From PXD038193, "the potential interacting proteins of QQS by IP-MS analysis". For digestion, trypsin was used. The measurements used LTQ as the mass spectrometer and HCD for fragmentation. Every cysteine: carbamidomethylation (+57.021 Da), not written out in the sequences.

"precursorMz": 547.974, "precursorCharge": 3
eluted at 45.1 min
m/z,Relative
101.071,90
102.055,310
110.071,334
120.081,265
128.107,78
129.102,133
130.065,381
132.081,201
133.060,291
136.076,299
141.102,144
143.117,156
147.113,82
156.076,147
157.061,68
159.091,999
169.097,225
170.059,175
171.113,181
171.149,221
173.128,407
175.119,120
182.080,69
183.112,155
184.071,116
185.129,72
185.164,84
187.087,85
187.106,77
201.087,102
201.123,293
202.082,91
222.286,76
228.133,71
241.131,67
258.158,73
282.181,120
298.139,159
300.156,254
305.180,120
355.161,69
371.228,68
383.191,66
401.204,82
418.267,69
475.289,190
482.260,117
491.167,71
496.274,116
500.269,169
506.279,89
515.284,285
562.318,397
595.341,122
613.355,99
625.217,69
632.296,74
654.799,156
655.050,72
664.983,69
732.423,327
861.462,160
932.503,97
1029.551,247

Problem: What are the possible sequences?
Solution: VTVAEIPAEGLSGLGTK
Certainty: 99%

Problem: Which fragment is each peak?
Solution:
102.055 → imm. E
129.102 → y1-H2O
147.113 → y1
173.128 → a2
183.112 → b2-H2O
201.123 → b2
228.133 → internal GLG
282.181 → b3-H2O
298.139 → internal PAE
300.156 → internal VAE
305.180 → y3
355.161 → internal PAEG
371.228 → b4
401.204 → internal TVAE
418.267 → y4
475.289 → y5
482.260 → b5-H2O
500.269 → b5
506.279 → y11-H2O^2+
515.284 → y11^2+
562.318 → y6
595.341 → b6-H2O
613.355 → b6
732.423 → y8
861.462 → y9
932.503 → y10
1029.551 → y11

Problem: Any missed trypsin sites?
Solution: No.

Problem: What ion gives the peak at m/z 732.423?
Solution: The peak at m/z 732.423 belongs to y8, i.e. the last 8 residues (GLSGLGTK), charge 1+.

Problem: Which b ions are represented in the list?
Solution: b2, b4, b5 and b6.